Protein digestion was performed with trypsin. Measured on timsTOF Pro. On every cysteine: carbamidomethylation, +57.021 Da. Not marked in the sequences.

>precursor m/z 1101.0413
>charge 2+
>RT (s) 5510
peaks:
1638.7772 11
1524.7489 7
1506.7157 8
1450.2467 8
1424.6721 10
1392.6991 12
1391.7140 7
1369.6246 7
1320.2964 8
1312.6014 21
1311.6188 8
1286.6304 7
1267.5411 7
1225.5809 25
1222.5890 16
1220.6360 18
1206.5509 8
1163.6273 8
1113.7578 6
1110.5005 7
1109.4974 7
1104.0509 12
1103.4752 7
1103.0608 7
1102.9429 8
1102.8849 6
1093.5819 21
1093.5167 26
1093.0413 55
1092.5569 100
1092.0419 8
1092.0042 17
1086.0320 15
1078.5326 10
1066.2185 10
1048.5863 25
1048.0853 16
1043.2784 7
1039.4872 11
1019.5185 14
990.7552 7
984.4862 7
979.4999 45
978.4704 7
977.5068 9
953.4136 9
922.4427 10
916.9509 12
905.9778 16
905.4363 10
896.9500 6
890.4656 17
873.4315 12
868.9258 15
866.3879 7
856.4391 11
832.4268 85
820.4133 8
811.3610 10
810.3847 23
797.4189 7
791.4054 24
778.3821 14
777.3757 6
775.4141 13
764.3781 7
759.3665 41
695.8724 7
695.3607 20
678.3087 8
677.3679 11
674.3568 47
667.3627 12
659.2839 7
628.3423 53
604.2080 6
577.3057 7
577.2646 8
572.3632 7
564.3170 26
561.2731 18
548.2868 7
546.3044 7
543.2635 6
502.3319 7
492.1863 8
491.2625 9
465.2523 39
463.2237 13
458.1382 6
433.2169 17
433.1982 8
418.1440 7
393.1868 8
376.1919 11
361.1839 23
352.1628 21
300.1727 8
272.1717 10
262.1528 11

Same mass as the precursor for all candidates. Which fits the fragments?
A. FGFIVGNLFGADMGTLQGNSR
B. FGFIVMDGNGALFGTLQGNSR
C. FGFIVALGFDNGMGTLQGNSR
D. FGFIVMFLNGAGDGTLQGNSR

The peptide is FGFIVMDGNGALFGTLQGNSR (B).

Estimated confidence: 0.99
Marked peaks: 262.1528 y2+ | 352.1628 b3+ | 376.1919 y3+ | 433.2169 y4+ | 465.2523 b4+ | 543.2635 y5-H2O+ | 546.3044 b5-H2O+ | 561.2731 y5+ | 564.3170 b5+ | 667.3627 a6+ | 674.3568 y6+ | 695.3607 b6+ | 775.4141 y7+ | 810.3847 b7+ | 832.4268 y8+ | 868.9258 y17++ | 916.9509 y18-NH3++ | 979.4999 y9+ | 1092.0419 prec-H2O++ | 1109.4974 b11+ | 1110.5005 b11+ M+1 | 1163.6273 y11+ | 1220.6360 y12+ | 1222.5890 b12+ | 1391.7140 y14+ | 1506.7157 y15+
Looks chimeric with: DLYANTVLSGGTSMYPGIADR, charge 2, m/z 1101.03; its peaks: 361.1839 y3+ | 577.2646 b5+ | 628.3423 y6+ | 678.3087 b6+ | 777.3757 b7+ | 791.4054 y7+ | 890.4656 b8+ | 922.4427 y8+